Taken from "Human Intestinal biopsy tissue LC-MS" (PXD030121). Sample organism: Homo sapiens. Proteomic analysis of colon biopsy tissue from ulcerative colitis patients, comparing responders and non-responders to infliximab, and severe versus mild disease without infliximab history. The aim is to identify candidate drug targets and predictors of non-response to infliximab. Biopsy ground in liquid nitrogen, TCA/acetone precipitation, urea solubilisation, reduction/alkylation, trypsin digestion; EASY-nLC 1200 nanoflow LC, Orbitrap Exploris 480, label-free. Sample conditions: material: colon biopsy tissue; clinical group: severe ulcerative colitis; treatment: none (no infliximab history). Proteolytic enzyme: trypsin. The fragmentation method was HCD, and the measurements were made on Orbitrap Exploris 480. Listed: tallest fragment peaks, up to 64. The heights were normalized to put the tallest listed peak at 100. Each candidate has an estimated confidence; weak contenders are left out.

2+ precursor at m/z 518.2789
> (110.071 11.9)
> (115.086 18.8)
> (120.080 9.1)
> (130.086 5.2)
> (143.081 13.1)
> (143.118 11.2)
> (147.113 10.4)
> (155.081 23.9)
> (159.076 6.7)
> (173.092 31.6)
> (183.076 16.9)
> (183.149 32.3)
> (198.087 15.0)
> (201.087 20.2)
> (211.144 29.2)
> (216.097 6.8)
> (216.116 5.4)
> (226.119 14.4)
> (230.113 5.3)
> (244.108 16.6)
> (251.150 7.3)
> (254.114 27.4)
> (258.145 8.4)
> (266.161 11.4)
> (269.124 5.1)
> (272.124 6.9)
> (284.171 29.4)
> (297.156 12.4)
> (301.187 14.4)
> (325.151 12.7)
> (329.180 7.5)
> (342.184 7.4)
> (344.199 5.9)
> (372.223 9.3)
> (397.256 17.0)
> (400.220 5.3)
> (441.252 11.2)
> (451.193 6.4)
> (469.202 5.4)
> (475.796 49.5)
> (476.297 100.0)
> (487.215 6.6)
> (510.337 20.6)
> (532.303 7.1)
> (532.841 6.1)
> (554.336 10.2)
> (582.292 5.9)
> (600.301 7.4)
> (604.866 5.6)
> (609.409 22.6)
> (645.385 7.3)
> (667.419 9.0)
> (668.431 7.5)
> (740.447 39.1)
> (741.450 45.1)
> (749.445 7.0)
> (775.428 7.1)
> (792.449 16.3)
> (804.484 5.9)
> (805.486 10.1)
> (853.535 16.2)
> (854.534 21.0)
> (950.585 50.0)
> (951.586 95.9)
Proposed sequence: GWFLWK[Carbamyl]R
Estimated probability: 40%
Annotated peaks: 532.303 is y3; 645.385 is y4; 792.449 is y5; 244.108 is b2; 775.428 is y5-NH3; 216.116 is a2; 120.080 is imm. F